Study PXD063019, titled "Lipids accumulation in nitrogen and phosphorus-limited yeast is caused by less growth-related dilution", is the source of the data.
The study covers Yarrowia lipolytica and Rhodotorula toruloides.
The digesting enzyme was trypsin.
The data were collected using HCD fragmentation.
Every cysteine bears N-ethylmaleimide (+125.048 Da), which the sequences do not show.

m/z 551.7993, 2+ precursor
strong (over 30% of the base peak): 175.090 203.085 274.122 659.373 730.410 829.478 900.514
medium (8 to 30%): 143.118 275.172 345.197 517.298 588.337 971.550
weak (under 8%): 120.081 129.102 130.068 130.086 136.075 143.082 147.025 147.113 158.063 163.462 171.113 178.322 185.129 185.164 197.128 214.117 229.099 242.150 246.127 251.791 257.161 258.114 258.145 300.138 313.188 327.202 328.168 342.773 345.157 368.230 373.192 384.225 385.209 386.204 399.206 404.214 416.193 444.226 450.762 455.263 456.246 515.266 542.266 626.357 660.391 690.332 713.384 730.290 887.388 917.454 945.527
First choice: MAAVAAALEQK 99%
Chemical formula: C47H83N13O15S
Calculated mass: 1101.5852 Da
Cleavages seen: 10 of 10
Measured neutral mass: 1101.584 Da
Order taken from the database: none
Identified fragments: 730.410 is y7, 274.122 is b3, 900.514 is y9, 203.085 is b2, 659.373 is y6, 829.478 is y8, 175.090 is a2, 971.550 is y10, 588.337 is y5, 345.197 is a4, 143.118 is int(AV-CO), 275.172 is y2, 517.298 is y4, 386.204 is y3-H2O, 404.214 is y3, 373.192 is b4, 242.150 is int(AAV), 171.113 is int(AV), 313.188 is int(AAVA), 258.145 is y2-NH3, 444.226 is b5, 147.113 is y1, 257.161 is y2-H2O, 713.384 is y7-NH3, 129.102 is y1-H2O, 185.129 is int(AL), 515.266 is b6, 246.127 is a3, 143.082 is int(AA), 385.209 is int(AALE), 450.762 is y9++, 327.202 is int(AAAL), 214.117 is int(AAA), 130.086 is y1-NH3